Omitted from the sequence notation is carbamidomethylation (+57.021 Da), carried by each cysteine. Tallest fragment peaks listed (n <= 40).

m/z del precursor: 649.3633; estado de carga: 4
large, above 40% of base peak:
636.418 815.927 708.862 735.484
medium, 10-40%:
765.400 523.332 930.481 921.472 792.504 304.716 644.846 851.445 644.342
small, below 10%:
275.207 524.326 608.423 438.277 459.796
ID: LGRPVLVGTATIETSEHMSNLLKK
Confidence: 0.90
Monoisotopic mass: 2593.4262 Da
Backbone bonds with an ion: 10 of 23
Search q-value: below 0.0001
Neutral mass: 2593.424 Da
Order not shown by the fragments: L1-V5, T14-L22
Fragment annotation: y2 275.21 | b9-H2O++ 438.28 | b5 523.33 | b11-H2O++ 524.33 | a6 608.42 | b6 636.42 | y11++ 644.34 | y11++ 13C 644.85 | y12++ 708.86 | b7 735.48 | y13++ 765.40 | b8 792.50 | y14++ 815.93 | y15++ 851.45 | y17-H2O++ 921.47 | y17++ 930.48

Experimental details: This one is from Pseudomonas putida KT2440. Conditions of this sample: strain: PaW85 (KT2440 isogenic); material: whole cells; genotype: truA deletion; medium: M9 glucose + casamino acids; time: mid-log phase. Peptides were produced with trypsin as the protease. Analysis was carried out on LTQ Orbitrap XL.